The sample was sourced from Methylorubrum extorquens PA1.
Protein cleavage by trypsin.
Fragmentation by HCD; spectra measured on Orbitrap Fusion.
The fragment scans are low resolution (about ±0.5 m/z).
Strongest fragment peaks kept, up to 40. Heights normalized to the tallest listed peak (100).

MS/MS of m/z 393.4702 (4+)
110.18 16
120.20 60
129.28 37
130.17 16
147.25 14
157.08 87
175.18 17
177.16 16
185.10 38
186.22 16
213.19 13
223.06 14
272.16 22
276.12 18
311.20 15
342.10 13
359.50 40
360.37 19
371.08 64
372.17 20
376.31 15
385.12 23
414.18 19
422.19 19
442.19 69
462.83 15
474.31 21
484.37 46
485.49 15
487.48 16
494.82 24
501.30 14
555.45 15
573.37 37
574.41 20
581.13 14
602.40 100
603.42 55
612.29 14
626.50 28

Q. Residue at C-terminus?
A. The residue is arginine (R).

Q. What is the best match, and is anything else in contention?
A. ANGFAHALAPHLVPR - 0.99

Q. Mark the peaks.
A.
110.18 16 imm H
120.20 60 imm F
129.28 37 ?
130.17 16 ?
147.25 14 ?
157.08 87 y1-H2O
175.18 17 y1
177.16 16 ?
185.10 38 ?
186.22 16 ?
213.19 13 ?
223.06 14 ?
272.16 22 y2
276.12 18 ?
311.20 15 y5^2
342.10 13 ?
359.50 40 ?
360.37 19 ?
371.08 64 y10^3 or y3
372.17 20 ?
376.31 15 ?
385.12 23 ?
414.18 19 ?
422.19 19 ?
442.19 69 ?
462.83 15 ?
474.31 21 ?
484.37 46 y4
485.49 15 y4 isotope
487.48 16 y9^2
494.82 24 ?
501.30 14 ?
555.45 15 ?
573.37 37 ?
574.41 20 ?
581.13 14 ?
602.40 100 ?
603.42 55 ?
612.29 14 ?
626.50 28 ?